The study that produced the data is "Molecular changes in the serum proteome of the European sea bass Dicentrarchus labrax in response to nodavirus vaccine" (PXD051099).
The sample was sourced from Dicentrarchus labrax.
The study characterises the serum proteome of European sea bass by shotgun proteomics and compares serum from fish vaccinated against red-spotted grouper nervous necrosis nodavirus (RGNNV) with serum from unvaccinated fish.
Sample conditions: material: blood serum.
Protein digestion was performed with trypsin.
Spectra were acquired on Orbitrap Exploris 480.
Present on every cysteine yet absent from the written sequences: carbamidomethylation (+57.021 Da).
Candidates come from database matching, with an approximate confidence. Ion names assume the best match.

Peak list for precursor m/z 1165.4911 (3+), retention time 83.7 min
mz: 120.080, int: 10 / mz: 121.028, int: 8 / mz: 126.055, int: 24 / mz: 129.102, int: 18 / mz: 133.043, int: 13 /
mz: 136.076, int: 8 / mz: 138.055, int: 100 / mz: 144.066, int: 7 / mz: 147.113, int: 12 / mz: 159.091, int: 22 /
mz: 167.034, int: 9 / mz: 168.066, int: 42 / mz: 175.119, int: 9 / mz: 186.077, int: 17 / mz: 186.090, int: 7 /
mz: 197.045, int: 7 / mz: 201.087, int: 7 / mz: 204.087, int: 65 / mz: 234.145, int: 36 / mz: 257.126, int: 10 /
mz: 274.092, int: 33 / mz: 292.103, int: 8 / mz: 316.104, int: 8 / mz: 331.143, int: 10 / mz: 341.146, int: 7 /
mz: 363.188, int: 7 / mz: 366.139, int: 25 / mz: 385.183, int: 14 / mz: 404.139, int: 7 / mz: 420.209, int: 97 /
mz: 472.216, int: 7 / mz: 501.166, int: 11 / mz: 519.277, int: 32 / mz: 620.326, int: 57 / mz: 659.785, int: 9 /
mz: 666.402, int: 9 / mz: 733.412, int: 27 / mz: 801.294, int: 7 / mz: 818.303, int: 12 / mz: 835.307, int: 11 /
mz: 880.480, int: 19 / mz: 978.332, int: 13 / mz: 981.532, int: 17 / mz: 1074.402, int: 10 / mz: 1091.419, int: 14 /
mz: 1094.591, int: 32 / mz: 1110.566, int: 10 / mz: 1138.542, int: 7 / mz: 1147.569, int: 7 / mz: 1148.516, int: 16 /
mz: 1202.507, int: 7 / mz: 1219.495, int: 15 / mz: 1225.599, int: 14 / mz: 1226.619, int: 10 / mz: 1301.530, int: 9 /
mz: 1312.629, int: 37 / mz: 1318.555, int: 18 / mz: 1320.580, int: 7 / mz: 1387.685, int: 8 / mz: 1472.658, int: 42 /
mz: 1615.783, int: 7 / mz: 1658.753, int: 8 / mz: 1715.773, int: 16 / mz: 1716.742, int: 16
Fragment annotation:
147.113  y1+ +K
234.145  y2+ +S
363.188  y3+ +E
420.209  y4+ +G
519.277  y5+ +V
620.326  y6+ +T
733.412  y7+ +L
880.480  y8+ +F
981.532  y9+ +T
1110.566  y10+ +E
1225.599  y11+ +D
1312.629  y12+ +S
1472.658  y13+ +C
1658.753  y14+ +W
1715.773  y15+ +G
186.090  b2+ +AN
257.126  b3+ +A
385.183  b4+ +Q
472.216  b5+ +S
818.303  b8+ +CGE
978.332  b9+ +C
1091.419  b10+ +I
1219.495  b11+ +Q
1318.555  b12+ +V
129.102  y1-H2O+
801.294  b8-NH3+
1074.402  b10-NH3+
1301.530  b12-NH3+
201.087  internal AE
404.139  internal CGW
120.080  F immonium
133.043  C(cam) immonium
159.091  W immonium
Possible sequences: {"ANAQSCGECIQVAETCGWCSDETFLTVGESK": "firm"}
PTMs: only the fixed ones
Theoretical neutral mass: 3493.4531 Da